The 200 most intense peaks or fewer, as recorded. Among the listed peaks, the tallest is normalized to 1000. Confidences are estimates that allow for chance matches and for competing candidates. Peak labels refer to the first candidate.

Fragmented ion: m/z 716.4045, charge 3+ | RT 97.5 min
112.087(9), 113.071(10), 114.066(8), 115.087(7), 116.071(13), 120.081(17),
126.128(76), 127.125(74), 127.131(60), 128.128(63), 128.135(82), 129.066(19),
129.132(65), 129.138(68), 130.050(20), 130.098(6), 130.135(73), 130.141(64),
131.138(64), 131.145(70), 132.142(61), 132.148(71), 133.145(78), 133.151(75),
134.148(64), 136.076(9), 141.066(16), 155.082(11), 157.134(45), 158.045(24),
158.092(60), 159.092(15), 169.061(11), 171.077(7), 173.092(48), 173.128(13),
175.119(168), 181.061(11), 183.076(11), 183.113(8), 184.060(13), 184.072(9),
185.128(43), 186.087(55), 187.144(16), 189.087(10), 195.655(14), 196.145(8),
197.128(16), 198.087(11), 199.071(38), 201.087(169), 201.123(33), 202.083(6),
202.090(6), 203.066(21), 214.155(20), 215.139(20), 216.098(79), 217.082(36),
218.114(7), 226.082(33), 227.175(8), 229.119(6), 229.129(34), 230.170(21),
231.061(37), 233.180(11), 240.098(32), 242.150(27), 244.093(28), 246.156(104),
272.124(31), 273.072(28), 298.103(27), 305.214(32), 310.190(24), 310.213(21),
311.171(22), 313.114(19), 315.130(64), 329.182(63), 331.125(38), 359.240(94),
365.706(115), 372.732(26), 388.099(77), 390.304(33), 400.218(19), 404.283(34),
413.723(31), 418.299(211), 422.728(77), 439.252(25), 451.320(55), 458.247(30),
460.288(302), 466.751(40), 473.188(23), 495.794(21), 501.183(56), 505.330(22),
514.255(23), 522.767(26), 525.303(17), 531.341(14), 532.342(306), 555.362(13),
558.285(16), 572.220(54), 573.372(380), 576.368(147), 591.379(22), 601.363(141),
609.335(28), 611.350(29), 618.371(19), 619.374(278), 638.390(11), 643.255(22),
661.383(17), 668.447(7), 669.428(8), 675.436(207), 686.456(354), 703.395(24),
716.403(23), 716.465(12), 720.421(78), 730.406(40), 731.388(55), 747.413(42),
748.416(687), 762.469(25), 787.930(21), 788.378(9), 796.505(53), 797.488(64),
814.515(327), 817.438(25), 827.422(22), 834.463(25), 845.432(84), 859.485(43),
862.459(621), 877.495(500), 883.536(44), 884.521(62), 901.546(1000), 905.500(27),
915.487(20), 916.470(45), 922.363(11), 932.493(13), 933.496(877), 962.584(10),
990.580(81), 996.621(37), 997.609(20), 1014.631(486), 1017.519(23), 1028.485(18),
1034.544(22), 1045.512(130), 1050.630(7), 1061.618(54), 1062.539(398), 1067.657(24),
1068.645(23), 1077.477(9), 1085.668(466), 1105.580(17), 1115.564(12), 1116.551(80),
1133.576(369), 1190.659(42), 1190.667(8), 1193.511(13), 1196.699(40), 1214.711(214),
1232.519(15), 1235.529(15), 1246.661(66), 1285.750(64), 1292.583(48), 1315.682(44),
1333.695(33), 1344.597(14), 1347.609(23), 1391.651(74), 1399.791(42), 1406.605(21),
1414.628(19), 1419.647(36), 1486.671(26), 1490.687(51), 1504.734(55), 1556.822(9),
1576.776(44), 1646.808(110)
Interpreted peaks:
175.119 → y1 +R
246.156 → y2 +A
359.240 → y3 +L
460.288 → y4 +T
573.372 → y5 +L
686.456 → y6 +L
814.515 → y7 +Q
901.546 → y8 +S
1014.631 → y9 +L
1085.668 → y10 +A
1214.711 → y11 +E
1285.750 → y12 +A
1399.791 → y13 +N
418.299 → b1 +[TMTpro]-I
532.342 → b2 +N
619.374 → b3 +S
748.416 → b4 +E
862.459 → b5 +N
933.496 → b6 +A
1062.539 → b7 +E
1133.576 → b8 +A
1246.661 → b9 +L
1333.695 → b10 +S
158.092 → y1-NH3
229.129 → y2-NH3
555.362 → y5-H2O
668.447 → y6-H2O
669.428 → y6-NH3
796.505 → y7-H2O
797.488 → y7-NH3
883.536 → y8-H2O
884.521 → y8-NH3
996.621 → y9-H2O
997.609 → y9-NH3
1067.657 → y10-H2O
1068.645 → y10-NH3
1196.699 → y11-H2O
601.363 → b3-H2O
730.406 → b4-H2O
731.388 → b4-NH3
845.432 → b5-NH3
915.487 → b6-H2O
916.470 → b6-NH3
1045.512 → b7-NH3
1115.564 → b8-H2O
1116.551 → b8-NH3
1315.682 → b10-H2O
1556.822 → b12-H2O
390.304 → a1
591.379 → a3
720.421 → a4
834.463 → a5
905.500 → a6
1034.544 → a7
1105.580 → a8
716.403 → p+++
157.134 → int. AL-CO
173.092 → int. AE-CO
173.128 → int. LS-CO
183.076 → int. AE-H2O
183.113 → int. LS-H2O
184.072 → int. NS-H2O
185.128 → int. AL
186.087 → int. NA
187.144 → int. LT-CO
189.087 → int. SE-CO
197.128 → int. LT-H2O
198.087 → int. SQ-H2O
199.071 → int. SE-H2O
201.087 → int. AE
201.123 → int. LS
202.083 → int. NS
214.155 → int. QL-CO
215.139 → int. LT
216.098 → int. SQ
217.082 → int. SE
226.082 → int. EN-H2O
227.175 → int. LL
242.150 → int. QL
244.093 → int. EN
272.124 → int. AEA
311.171 → int. LSQ-H2O
313.114 → int. NSE-H2O
315.130 → int. ENA
329.182 → int. LSQ
331.125 → int. NSE
400.218 → int. ALSQ
112.087 → immonium R-NH3
305.214 → cleaved tag
126.128 → tag reporter
127.125 → tag reporter
127.131 → tag reporter
128.128 → tag reporter
128.135 → tag reporter
129.132 → tag reporter
129.138 → tag reporter
130.135 → tag reporter
130.141 → tag reporter
131.138 → tag reporter
131.145 → tag reporter
132.142 → tag reporter
132.148 → tag reporter
133.145 → tag reporter
133.151 → tag reporter
134.148 → tag reporter
202.090 → int. AE isotope
Proposed sequence: [TMTpro]-INSENAEALSQLLTLAR
Confidence: very high
Modified residues: a TMTpro tag on the N-terminus; Formula: C86[13C]7H160N24[15N]2O31; Calculated monoisotopic mass: 2146.1918 Da; Intensity explained: 78%; Cleavages seen: 16 of 16; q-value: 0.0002; Source protein: E3 ubiquitin-protein ligase (Ubr1, D5MTG9); Location: 1221-1237; Measured neutral mass: 2146.192 Da; Order taken from the database: none

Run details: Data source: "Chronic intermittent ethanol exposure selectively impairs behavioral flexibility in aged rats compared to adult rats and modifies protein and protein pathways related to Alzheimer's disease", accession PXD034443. The sample was prepared from Rattus norvegicus. Conditions of this sample: material: hippocampus; time: young adult (8 weeks old at start); tmt mix: ethanol gavage and water gavage rats; fraction: 10. The digest was prepared with trypsin. Instrument = Q Exactive HF.